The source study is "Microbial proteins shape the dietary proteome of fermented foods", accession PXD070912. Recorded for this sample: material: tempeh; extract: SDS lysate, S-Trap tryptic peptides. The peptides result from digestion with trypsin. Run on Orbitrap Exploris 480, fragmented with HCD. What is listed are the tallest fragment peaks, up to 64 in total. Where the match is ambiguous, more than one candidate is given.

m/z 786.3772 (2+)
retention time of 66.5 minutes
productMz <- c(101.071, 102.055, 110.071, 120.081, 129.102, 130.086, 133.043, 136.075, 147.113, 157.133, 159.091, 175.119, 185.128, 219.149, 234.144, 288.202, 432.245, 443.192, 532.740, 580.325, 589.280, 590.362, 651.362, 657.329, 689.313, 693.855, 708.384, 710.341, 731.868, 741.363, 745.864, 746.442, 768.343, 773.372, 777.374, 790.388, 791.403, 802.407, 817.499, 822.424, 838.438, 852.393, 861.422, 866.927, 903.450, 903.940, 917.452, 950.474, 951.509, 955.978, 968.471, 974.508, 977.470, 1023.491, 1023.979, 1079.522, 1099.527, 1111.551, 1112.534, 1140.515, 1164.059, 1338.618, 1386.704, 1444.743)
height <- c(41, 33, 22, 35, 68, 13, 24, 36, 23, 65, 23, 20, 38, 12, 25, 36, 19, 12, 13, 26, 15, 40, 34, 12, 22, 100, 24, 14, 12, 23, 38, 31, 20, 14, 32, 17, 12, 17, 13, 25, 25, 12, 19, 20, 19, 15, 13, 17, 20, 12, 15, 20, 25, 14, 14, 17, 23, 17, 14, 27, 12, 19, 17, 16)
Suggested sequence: (-17.03)-QFTTC(+57.02)LSRYPTSK
Estimated confidence: 99%
Modifications: cyclisation to pyroglutamate on the N-terminus and carbamidomethylation on C5; Error: -3.3 ppm; Intensity explained: 28%; Bond coverage: 6 of 12; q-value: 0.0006; Precursor neutral mass: 1570.740 Da
Fragment annotation: 101.071 is imm. Q | 120.081 is imm. F | 129.102 is y1-H2O | 130.086 is y1-NH3 | 133.043 is imm. C(cam) | 136.075 is imm. Y | 147.113 is y1 | 234.144 is y2 | 432.245 is y4 | 443.192 is b4-H2O | 657.329 is y11 2+ | 777.374 is parent-H2O 2+ | 838.438 is y7 | 1111.551 is y9 | 1140.515 is b9 | 1338.618 is b11